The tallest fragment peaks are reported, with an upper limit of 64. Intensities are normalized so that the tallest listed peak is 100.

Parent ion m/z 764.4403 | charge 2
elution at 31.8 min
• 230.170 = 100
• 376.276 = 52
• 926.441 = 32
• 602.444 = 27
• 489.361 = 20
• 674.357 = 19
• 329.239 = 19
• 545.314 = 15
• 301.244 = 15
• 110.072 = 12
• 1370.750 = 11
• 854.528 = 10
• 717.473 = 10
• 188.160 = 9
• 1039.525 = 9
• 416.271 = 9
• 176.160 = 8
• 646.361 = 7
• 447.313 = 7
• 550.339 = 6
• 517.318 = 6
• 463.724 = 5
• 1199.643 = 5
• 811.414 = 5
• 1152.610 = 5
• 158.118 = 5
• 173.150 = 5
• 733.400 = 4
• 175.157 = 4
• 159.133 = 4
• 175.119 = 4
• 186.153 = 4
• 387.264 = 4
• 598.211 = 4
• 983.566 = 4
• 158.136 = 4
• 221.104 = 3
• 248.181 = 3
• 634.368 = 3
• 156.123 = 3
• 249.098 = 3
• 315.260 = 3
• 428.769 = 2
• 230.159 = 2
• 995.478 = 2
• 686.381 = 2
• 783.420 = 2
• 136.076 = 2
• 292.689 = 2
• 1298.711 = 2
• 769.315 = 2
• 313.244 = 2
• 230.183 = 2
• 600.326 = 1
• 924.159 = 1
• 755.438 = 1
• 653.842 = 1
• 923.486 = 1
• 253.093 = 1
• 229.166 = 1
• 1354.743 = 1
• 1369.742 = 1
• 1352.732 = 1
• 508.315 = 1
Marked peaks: 110.072 [imm(H)]; 230.170 [intact tag]; 253.093 [internal-HD]; 301.244 [a1]; 329.239 [b1]; 376.276 [y1]; 416.271 [b2]; 463.724 [b6^2+]; 489.361 [y2]; 517.318 [a3]; 545.314 [b3]; 600.326 [y8^2+]; 602.444 [y3]; 646.361 [a4]; 674.357 [b4]; 717.473 [y4]; 755.438 [precursor-H2O^2+]; 783.420 [a5]; 811.414 [b5]; 854.528 [y5]; 926.441 [b6]; 983.566 [y6]; 1039.525 [b7]; 1152.610 [b8]; 1199.643 [y8]
Possible sequences:
1) [+229.1629]-VSEEHDILK[+229.1629] (probable)
Chemical formula: C62[13C]8H116N14[15N]2O21
Intensity explained: 75%
Backbone bonds with an ion: 8 of 8
Protein's organism: Mus musculus
Observed mass: 1526.866 Da

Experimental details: Origin (species): Mus musculus. The sample: strain: C57BL/6 background; material: tibialis anterior muscle; health: mixed: healthy and Duchenne muscular dystrophy models; time: 16 weeks of age; multiplexed genotypes: wild type, mdx, mdx52 (3 mice each); fraction: IEF fraction 59. The proteins had been digested by trypsin. Fragmentation was carried out by HCD, with Q Exactive as the instrument.